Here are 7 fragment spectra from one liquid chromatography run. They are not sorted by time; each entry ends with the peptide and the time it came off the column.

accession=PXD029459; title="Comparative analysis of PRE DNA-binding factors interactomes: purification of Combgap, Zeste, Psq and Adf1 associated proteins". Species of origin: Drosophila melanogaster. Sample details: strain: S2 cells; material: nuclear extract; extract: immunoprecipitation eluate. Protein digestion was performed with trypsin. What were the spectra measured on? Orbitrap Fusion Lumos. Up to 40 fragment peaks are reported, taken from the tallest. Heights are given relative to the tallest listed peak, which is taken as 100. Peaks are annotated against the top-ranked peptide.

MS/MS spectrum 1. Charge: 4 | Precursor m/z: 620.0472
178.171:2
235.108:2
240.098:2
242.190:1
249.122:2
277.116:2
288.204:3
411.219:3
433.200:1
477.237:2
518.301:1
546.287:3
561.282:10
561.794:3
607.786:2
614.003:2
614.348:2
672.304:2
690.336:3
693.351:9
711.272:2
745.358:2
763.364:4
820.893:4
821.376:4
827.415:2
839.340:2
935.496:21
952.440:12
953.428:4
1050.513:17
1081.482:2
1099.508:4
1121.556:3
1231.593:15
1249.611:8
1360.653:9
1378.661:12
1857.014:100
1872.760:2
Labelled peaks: [(288.204, "y(2)"), (546.287, "y(4)"), (693.351, "y(5)"), (935.496, "y(7)"), (1050.513, "y(8)"), (1121.556, "y(9)"), (561.282, "y(9)(2+)"), (1249.611, "y(10)"), (1378.661, "y(11)"), (763.364, "y(12)(2+)"), (820.893, "y(13)(2+)"), (242.190, "b(2)"), (518.301, "b(4)"), (690.336, "b(6)"), (952.440, "b(8)"), (1099.508, "b(9)"), (1231.593, "y(10)-H2O"), (1360.653, "y(11)-H2O"), (1081.482, "b(9)-H2O"), (249.122, "int FE-CO"), (277.116, "int FE")]
Putative peptide: IKFEGDFDFEQAN(+0.98)NKFEELR, highly likely, 90%; IKFEGDFDFEQANN(+0.98)KFEELR, less likely, 5%
Positional isomers that this scan does not fully resolve.
Eluted at 55.2 min

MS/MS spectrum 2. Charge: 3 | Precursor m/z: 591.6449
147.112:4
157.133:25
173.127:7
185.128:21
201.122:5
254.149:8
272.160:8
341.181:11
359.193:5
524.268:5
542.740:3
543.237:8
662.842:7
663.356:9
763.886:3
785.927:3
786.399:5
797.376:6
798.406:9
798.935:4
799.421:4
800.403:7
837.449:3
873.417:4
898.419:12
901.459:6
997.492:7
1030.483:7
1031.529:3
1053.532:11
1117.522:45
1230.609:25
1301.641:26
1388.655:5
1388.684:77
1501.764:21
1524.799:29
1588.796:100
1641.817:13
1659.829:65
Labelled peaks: [(147.112, "y(1)"), (663.356, "y(5)"), (800.403, "y(6)"), (901.459, "y(7)"), (1030.483, "y(8)"), (1117.522, "y(9)"), (1230.609, "y(10)"), (1301.641, "y(11)"), (1388.684, "y(12)"), (1501.764, "y(13)"), (1588.796, "y(14)"), (1659.829, "y(15)"), (185.128, "b(2)"), (272.160, "b(3)"), (837.449, "y(7)-CH4SO"), (1053.532, "y(9)-CH4SO"), (1524.799, "y(14)-CH4SO"), (1641.817, "y(15)-H2O"), (254.149, "b(3)-H2O"), (157.133, "a(2)"), (173.127, "int SL-CO"), (201.122, "int SL"), (359.193, "int ASLS")]
Putative peptide: IASLSALSETHQM(+15.99)LQK, almost certain, 99%
Eluted at 34.9 min

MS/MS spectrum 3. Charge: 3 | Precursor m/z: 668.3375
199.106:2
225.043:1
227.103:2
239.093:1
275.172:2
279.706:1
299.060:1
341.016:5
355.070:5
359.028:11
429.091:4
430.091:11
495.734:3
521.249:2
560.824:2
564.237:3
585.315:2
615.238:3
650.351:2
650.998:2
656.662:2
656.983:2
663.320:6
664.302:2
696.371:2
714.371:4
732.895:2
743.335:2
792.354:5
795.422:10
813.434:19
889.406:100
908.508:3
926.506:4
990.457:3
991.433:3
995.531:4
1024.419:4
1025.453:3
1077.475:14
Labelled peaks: [(275.172, "y(2)"), (564.237, "y(4)"), (663.320, "y(5)"), (792.354, "y(6)"), (889.406, "y(7)"), (990.457, "y(8)"), (495.734, "y(8)(2+)"), (1077.475, "y(9)"), (585.315, "b(5)"), (714.371, "b(6)"), (813.434, "b(7)"), (926.506, "b(8)"), (795.422, "b(7)-H2O"), (908.508, "b(8)-H2O"), (995.531, "b(9)-H2O"), (199.106, "int TP"), (227.103, "int PE")]
Putative peptide: EDLKVEVISTPEVC(+57.02)EQK, almost certain, 99%
Eluted at 39.1 min

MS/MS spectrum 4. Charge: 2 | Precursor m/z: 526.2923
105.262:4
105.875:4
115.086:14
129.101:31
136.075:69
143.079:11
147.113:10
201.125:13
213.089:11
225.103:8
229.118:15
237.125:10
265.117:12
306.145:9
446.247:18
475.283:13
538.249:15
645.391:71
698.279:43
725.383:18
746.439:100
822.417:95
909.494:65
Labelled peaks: [(147.113, "y(1)"), (475.283, "y(4)"), (645.391, "y(6)"), (746.439, "y(7)"), (909.494, "y(8)"), (143.079, "b(2)"), (306.145, "b(3)"), (129.101, "y(1)-H2O"), (446.247, "y(8)-H2O(2+)"), (115.086, "a(2)"), (265.117, "int YT"), (136.075, "immonium Y")]
Putative peptide: AAYTGLTLNK, almost certain, 99%
Eluted at 31.7 min

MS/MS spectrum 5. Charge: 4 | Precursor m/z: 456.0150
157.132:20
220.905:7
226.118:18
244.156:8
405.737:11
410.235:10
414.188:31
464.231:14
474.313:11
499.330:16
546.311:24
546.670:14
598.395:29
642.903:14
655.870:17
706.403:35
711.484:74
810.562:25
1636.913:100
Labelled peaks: [(499.330, "y(4)"), (598.395, "y(5)"), (711.484, "y(6)"), (810.562, "y(7)"), (474.313, "y(8)(2+)"), (655.870, "y(11)(2+)"), (706.403, "y(12)(2+)"), (1636.913, "y(14)"), (546.311, "y(14)(3+)"), (410.235, "b(4)"), (157.132, "a(2)"), (226.118, "int PQ")]
Putative peptide: IAPQTN(+0.98)FTHVLVVRPK, highly likely, 95%
Eluted at 42.7 min

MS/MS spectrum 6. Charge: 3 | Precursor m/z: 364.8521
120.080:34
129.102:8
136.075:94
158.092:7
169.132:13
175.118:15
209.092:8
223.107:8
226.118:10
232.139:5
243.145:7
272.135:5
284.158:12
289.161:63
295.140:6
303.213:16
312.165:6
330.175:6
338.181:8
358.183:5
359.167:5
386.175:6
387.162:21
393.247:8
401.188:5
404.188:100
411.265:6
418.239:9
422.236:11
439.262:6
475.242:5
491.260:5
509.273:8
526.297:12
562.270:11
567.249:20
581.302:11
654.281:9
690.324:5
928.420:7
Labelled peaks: [(175.118, "y(1)"), (232.139, "y(2)"), (289.161, "y(3)"), (404.188, "y(4)"), (567.249, "y(5)"), (654.281, "y(6)"), (243.145, "b(2)"), (439.262, "b(4)"), (526.297, "b(5)"), (158.092, "y(1)-NH3"), (272.135, "y(3)-NH3"), (386.175, "y(4)-H2O"), (387.162, "y(4)-NH3"), (226.118, "b(2)-NH3"), (422.236, "b(4)-NH3"), (509.273, "b(5)-NH3"), (284.158, "int PVS"), (136.075, "immonium Y")]
Putative peptide: NKPVSYN(+0.98)GGR, almost certain, 99%
Eluted at 15.0 min

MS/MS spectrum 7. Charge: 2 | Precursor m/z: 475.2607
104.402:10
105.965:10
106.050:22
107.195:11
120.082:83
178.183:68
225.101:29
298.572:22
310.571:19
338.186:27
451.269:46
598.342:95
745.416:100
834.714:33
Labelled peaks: [(106.050, "y(1)"), (225.101, "b(2)"), (338.186, "b(3)"), (451.269, "b(4)"), (598.342, "b(5)"), (745.416, "b(6)"), (120.082, "immonium F")]
Putative peptide: SHLLFFVS, almost certain, 99%
Eluted at 63.9 min